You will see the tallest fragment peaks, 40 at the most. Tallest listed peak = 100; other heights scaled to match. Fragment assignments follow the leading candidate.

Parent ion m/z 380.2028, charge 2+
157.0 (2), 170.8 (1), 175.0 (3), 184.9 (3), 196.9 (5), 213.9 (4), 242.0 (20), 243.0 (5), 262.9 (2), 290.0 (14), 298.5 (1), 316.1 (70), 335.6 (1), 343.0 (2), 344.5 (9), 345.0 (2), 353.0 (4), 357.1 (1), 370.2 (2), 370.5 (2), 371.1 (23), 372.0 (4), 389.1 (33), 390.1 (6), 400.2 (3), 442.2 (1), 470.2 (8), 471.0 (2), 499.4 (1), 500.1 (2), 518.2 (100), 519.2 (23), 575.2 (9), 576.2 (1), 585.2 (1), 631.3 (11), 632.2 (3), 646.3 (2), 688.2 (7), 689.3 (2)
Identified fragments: 175.0 is y1 | 290.0 is y2 | 389.1 is y3 | 518.2 is y4 | 631.3 is y5 | 316.1 is y5^2+ | 688.2 is y6 | 344.5 is y6^2+ | 242.0 is b3 | 470.2 is b5 | 585.2 is b6 | 157.0 is y1-H2O | 500.1 is y4-H2O | 353.0 is b4-H2O | 390.1 is y3 isotope | 471.0 is b5 isotope | 519.2 is y4 isotope | 632.2 is y5 isotope | 689.3 is y6 isotope
Peptide candidates:
1) AGIEVDR (0.99)
Elemental formula: C31H54N10O12
Monoisotopic mass: 758.3923 Da
Precursor error: -1.6 ppm
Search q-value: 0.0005
Order not fixed by the main ion series: none

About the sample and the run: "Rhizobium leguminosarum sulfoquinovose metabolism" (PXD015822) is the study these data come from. The sample analysed here came from Rhizobium cf. leguminosarum. The sample: material: whole cell lysate; treatment: sulfoquinovose. enzyme=trypsin. Spectra were acquired by CID fragmentation; the instrument was LTQ Orbitrap Elite. Low-resolution MS/MS; allow 0.5 m/z on fragment masses.